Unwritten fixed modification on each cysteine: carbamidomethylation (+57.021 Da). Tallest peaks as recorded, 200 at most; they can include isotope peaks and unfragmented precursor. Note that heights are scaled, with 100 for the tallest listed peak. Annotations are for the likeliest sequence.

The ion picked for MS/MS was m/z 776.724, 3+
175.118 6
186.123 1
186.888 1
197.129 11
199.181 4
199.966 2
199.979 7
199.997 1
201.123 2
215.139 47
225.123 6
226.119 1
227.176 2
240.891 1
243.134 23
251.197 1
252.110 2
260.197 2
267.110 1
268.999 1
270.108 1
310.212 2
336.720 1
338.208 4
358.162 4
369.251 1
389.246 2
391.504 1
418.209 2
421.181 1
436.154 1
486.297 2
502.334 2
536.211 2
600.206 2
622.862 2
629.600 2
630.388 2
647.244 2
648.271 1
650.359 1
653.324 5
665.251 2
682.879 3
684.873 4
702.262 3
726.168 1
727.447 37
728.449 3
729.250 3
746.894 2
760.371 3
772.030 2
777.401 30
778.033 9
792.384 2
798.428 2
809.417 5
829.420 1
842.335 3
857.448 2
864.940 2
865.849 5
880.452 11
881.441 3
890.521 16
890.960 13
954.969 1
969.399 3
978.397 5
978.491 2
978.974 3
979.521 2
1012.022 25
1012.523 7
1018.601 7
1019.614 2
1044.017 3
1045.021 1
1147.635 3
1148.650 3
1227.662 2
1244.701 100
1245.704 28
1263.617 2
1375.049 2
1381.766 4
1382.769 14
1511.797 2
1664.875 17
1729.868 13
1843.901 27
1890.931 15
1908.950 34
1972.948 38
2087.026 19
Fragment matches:
175.118: y1
186.123: y3-H2O 2+
199.181: internal-LL-CO
215.139: a2
225.123: b2-H2O
226.119: internal-PQ
227.176: internal-LL
243.134: b2
267.110: internal-EH
338.208: b3-H2O
358.162: internal-LED
389.246: y3
502.334: y4
622.862: y10 2+
630.388: y5
653.324: b6-H2O
682.879: y11-NH3 2+
727.447: y6
728.449: y6 M+1
746.894: y12-H2O 2+
829.420: y13 2+
864.940: y14 2+
890.521: y7
1018.601: y8
1147.635: y9
1227.662: y10-NH3
1244.701: y10
1245.704: y10 M+1
1381.766: y11
1664.875: y14-CH4SO
1843.901: y15
1908.950: y16-CH4SO
1972.948: y16
Leading candidate: ELLEDAM(ox)EHPEKYPQLTIR (confident, 99%)
Mods: oxidation on M7; Molecular formula: C102H162N26O34S; Calculated monoisotopic mass: 2327.1467 Da; Matched intensity: 61%; Backbone bonds with an ion: 15 of 18

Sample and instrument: The sample: organism: Treponema phagedenis; material: cell pellet. Protease for the digest: trypsin. MS used: Q Exactive.